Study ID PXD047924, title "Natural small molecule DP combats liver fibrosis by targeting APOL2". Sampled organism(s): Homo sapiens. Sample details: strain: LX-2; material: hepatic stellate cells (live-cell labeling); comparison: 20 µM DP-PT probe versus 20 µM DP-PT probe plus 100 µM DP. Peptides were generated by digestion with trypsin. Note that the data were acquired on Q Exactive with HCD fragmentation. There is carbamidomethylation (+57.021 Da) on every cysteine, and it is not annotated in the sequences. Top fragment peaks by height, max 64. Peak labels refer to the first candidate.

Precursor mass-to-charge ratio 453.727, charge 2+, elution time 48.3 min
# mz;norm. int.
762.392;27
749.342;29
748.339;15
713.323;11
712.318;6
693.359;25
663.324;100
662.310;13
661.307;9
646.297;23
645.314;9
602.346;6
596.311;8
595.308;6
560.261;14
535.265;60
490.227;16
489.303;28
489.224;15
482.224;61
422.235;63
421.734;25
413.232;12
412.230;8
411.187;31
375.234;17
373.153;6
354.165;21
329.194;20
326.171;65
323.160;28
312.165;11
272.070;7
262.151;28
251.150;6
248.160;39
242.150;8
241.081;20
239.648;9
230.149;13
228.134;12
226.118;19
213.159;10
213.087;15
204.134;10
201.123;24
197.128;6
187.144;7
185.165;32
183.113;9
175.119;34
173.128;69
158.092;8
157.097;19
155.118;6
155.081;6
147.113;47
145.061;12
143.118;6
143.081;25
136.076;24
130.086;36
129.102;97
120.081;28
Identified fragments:
175.119,y1
262.151,y2
375.234,y3
535.265,y4
663.324,y5
762.392,y6
145.061,b1
158.092,y1-NH3
646.297,y5-NH3
323.160,y5-H2O++
226.118,b2-H2O
Proposed sequence: [+43.0058]-TVQCLSR
Conf.: fairly confident, 90%
Chemical formula: C35H63N13O13S; Matched intensity: 24%; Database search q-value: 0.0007; Source protein: Propionyl-CoA carboxylase alpha chain, mitochondrial (PCCA, P05165); Residues: 613-619; Organism: Homo sapiens; Residues the ladder does not order: none